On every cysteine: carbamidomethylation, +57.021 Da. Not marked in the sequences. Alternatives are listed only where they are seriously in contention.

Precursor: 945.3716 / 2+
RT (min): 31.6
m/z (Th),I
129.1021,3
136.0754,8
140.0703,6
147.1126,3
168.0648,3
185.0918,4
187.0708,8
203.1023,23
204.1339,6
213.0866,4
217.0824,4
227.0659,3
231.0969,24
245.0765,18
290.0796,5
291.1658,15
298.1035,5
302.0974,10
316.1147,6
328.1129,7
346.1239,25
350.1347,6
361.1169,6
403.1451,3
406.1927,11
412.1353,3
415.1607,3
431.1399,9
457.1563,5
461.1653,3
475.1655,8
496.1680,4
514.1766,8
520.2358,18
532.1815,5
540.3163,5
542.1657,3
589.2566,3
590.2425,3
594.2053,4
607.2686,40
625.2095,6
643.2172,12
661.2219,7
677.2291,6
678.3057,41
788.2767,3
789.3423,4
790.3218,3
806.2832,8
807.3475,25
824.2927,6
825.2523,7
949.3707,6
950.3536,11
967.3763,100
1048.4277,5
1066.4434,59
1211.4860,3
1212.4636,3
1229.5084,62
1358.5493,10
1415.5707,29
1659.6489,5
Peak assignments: 147.1126 is y1 | 204.1339 is y2 | 291.1658 is y3 | 406.1927 is y4 | 520.2358 is y5 | 607.2686 is y6 | 678.3057 is y7 | 807.3475 is y8 | 967.3763 is y9 | 1066.4434 is y10 | 1229.5084 is y11 | 1358.5493 is y12 | 1415.5707 is y13 | 1659.6489 is y15 | 231.0969 is b2 | 346.1239 is b3 | 475.1655 is b4 | 824.2927 is b7 | 129.1021 is y1-H2O | 589.2566 is y6-H2O | 590.2425 is y6-NH3 | 789.3423 is y8-H2O | 790.3218 is y8-NH3 | 949.3707 is y9-H2O | 950.3536 is y9-NH3 | 1048.4277 is y10-H2O | 213.0866 is b2-H2O | 328.1129 is b3-H2O | 457.1563 is b4-H2O | 514.1766 is b5-H2O | 643.2172 is b6-H2O | 806.2832 is b7-H2O | 203.1023 is a2 | 187.0708 is int. EG | 217.0824 is int. ED-CO | 227.0659 is int. ED-H2O | 245.0765 is int. ED | 290.0796 is int. CE | 298.1035 is int. EGE-H2O | 302.0974 is int. DEG | 316.1147 is int. EGE | 350.1347 is int. GEY | 361.1169 is int. CEA | 431.1399 is int. EDEG | 136.0754 is imm. Y
Peptide: TEDEGEYVCEASNDSGK, probability 0.99
Elemental formula: C74H112N20O36S | Intensity explained: 89% | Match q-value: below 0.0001 | From protein: Titin (Ttn, A2ASS6) | Location: 4313-4329 | Taxon: Mus musculus

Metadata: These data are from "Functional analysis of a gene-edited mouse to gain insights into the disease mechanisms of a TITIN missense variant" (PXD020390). Sample from Mus musculus. The sample: material: heart. Proteolytic enzyme: trypsin. The instrument in this experiment was Q Exactive.